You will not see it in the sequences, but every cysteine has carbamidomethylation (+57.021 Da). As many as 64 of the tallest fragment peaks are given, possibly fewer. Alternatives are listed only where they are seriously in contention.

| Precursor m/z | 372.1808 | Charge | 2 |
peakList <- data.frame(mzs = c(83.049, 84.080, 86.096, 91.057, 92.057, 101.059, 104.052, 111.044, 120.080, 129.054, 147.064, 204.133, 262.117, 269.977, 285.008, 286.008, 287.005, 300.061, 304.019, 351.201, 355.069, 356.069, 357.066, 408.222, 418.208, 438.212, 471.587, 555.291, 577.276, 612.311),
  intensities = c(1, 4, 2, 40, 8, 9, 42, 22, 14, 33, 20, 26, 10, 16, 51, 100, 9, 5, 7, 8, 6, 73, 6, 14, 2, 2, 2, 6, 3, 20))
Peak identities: K-NH3 immonium 84.080; M immonium 104.052; F immonium 120.080; y(2) 204.133; internal GFG 262.117; y(3) 351.201; y(4) 408.222; y(5) 555.291; y(6) 612.311
Top candidate: MGFGFGK
Confidence: 0.99
Modified residues: none | Mass error: -0.2 ppm | Intensity explained: 26% | Backbone bonds with an ion: 5 of 6 | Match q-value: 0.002 | Protein match: ATP-dependent zinc metalloprotease FtsH (ftsH, I7GG40) | Organism: Mycolicibacterium smegmatis | Measured neutral mass: 742.347 Da | Residues the ladder does not order: G6-K7

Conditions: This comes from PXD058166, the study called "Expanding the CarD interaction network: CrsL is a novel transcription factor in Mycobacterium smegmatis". Species sampled: Mycolicibacterium smegmatis. Experimental condition: material: cells; genotype: wild type (untagged); time: stationary phase (24 h); medium: Middlebrook 7H9 with 0.2% glycerol and 0.05% Tween 80; extract: anti-FLAG immunoprecipitation eluate. The enzyme used for digestion was trypsin. Precursors were fragmented using HCD; instrument: Orbitrap Fusion Lumos.